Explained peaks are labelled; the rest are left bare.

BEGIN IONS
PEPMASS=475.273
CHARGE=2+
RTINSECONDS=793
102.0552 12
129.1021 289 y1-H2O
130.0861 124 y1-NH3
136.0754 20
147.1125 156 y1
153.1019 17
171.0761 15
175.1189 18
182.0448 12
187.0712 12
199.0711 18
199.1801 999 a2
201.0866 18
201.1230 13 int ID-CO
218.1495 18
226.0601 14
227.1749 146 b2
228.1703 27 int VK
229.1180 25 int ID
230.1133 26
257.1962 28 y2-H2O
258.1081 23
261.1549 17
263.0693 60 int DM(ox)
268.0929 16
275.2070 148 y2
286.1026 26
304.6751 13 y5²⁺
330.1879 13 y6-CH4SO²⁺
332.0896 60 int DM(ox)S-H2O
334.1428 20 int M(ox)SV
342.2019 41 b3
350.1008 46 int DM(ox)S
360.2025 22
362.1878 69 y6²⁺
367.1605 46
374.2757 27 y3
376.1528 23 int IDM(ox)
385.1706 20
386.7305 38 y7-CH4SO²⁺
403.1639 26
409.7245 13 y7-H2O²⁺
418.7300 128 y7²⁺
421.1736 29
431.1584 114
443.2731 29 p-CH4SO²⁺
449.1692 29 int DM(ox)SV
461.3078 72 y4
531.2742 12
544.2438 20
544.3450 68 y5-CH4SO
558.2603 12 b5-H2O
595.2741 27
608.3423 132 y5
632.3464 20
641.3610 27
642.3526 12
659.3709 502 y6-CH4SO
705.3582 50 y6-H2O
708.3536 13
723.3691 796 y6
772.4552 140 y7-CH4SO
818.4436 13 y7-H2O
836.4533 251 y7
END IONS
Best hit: LIDM(ox)SVKK [0.99]
Chemical formula: C41H76N10O13S
Calculated mass: 948.5314 Da
Cleavages seen: 7 of 7
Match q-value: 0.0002
Source protein: ATP synthase subunit delta, chloroplastic (ATPD, Q9SSS9)
Location: 209-216
Measured neutral mass: 948.531 Da
Order taken from the database: none

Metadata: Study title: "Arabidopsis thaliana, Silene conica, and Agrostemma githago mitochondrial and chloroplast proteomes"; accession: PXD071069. The sample: organism: Arabidopsis thaliana; strain: Col-0; material: purified chloroplasts from rosette leaves; time: about 9 weeks after sowing; medium: potting mix, short day (10 h light); extract: PreOmics iST lysis, S-trap tryptic digest. Cleavage enzyme: trypsin. Acquired on Q Exactive HF with HCD.